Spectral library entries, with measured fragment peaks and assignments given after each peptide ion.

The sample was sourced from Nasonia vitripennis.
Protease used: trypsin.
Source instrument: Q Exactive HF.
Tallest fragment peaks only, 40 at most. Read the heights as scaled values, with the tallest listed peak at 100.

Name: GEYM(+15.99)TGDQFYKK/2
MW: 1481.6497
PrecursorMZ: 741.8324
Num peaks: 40
129.102 44 y1-H2O
130.086 17 y1-NH3
136.075 100 imm(Y)
141.065 10
147.112 27 y1
159.076 17 a2
187.071 24 b2
219.112 6
230.080 26
257.196 7 y2-H2O
265.118 9
275.207 30 y2
292.165 11 int(YK)
311.105 16 int(YM(+15.99))
350.134 41 b3
433.171 9 b4-CH4SO
438.270 24 y3
497.169 12 b4
534.218 7 b5-CH4SO
535.267 8 y9-CH4SO^2+
558.264 8 y9-H2O^2+
567.268 22 y9^2+
585.337 9 y4
616.799 30 y10-CH4SO^2+
639.799 11 y10-H2O^2+
648.799 38 y10^2+
700.824 8
709.830 35 precursor-CH4SO^2+
713.404 19 y5
714.393 7
732.824 9 precursor-H2O^2+
828.417 9 y6
885.444 48 y7
968.485 11 y8-H2O
969.474 7 y8-NH3
986.493 88 y8
1069.527 19 y9-CH4SO
1133.525 20 y9
1232.592 8 y10-CH4SO
1297.590 6
Estimated probability: 0.99

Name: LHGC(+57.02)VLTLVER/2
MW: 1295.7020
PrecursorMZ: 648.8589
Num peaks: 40
101.071 10
110.071 39 imm(H)
120.081 31
129.102 62
130.065 18
136.076 75
147.113 19
166.061 30
171.113 12
173.128 20
175.119 33 y1
183.149 22
185.165 13
201.123 11
211.144 9
215.139 16
223.155 20 a2
228.135 8
234.123 22
251.150 77 b2
272.171 35
308.171 11 b3
436.217 16
526.798 11
527.299 12
592.316 52 y10^2+
617.364 9 y5
631.350 30
631.841 18
646.293 14
709.438 10
730.454 13 y6
771.409 9
773.437 11
785.449 11
829.518 8 y7
842.451 15
884.529 14
989.546 14 y8
1046.565 100 y9
Estimated probability: 0.99

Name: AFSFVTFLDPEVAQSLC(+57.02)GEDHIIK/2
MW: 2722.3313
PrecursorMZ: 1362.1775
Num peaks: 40
288.134 9 b3-H2O
306.144 10 b3
435.202 17 b4-H2O
453.208 9 b4
463.219 10
510.341 11 y4
524.290 8 a5
552.284 10 b5
635.317 12 b6-H2O
653.330 9 b6
764.406 10
782.386 14 b7-H2O
800.402 10 b7
811.428 9 y7
848.415 8 y15^2+
971.459 8 y8
1110.555 9
1111.553 11
1112.570 9
1171.572 14 y10
1232.654 11
1299.631 8 y11
1323.569 8
1344.702 10
1370.668 20 y12
1436.646 8
1469.749 8 y13
1549.724 8
1677.824 11 y15-H2O
1695.839 100 y15
1698.800 8
1749.784 10
1802.984 13
1803.942 32
1810.875 37 y16
1812.840 14
1923.949 19 y17
2071.027 10 y18
2172.079 14 y19
2173.048 14
Estimated probability: 0.99

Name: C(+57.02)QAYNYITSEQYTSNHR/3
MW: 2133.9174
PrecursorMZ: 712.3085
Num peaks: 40
147.113 23
175.119 37 y1
178.064 25
235.143 39
239.113 19
245.096 26
283.144 38
289.097 28 b2
311.139 16
360.132 22 b3
374.137 35
506.223 40
513.255 15 y4
556.743 31
613.354 16
614.294 26 y5
617.276 25
624.960 64
646.389 17
701.862 26
703.295 16
747.364 24
750.369 100
761.417 38
777.360 34 y6
800.300 23 b6
803.336 38
805.886 20
806.356 20
860.477 26
874.375 61
905.429 31 y7
936.940 21
975.515 20
1011.429 26
1013.390 15
1112.476 30
1113.465 22
1121.500 27 y9
1222.548 48 y10
Estimated probability: 0.90